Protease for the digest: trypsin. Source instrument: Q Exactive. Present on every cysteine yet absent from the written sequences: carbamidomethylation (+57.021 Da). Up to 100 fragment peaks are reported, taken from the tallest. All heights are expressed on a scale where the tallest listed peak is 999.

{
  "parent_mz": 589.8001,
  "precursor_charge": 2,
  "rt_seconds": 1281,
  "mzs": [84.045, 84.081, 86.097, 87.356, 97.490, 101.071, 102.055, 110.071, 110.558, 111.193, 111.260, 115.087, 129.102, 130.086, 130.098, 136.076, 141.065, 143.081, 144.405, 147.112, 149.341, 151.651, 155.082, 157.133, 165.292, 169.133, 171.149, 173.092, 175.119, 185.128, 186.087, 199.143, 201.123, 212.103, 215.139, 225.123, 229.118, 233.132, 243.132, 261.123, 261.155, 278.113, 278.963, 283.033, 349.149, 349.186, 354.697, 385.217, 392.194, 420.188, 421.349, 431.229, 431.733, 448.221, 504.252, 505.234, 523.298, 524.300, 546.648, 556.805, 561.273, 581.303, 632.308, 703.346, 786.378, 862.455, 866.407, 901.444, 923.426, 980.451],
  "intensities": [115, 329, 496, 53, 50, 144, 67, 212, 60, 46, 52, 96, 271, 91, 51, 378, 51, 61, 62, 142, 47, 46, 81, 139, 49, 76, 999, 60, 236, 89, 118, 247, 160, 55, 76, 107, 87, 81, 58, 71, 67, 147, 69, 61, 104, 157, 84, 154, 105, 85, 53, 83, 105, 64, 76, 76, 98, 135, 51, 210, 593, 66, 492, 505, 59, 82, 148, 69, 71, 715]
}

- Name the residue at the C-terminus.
  Arginine [R].

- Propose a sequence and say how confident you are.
  VVGGYAAGGSGQR 99%

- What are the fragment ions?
  a2 171.149 | y11 980.451 | y6 561.273 | y8 703.346 | y7 632.308 | imm. Y 136.076 | b2 199.143 | y1 175.119 | y9 866.407 | int GGY 278.113 | imm. Q 101.071 | int GQ 186.087 | imm. Q-NH3 84.045 | int GGYA 349.149 | int AA-CO 115.087 | y5 504.252 | y10 923.426 | int AA 143.081

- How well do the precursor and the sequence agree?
  The theoretical value, m/z 589.7993, yields a relative error of +1.4 ppm.

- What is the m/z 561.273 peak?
  It is y6 at m/z 561.273: the last 6 residues (GGSGQR), charge 1+.

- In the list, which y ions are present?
  y1, y5, y6, y7, y8, y9, y10 and y11.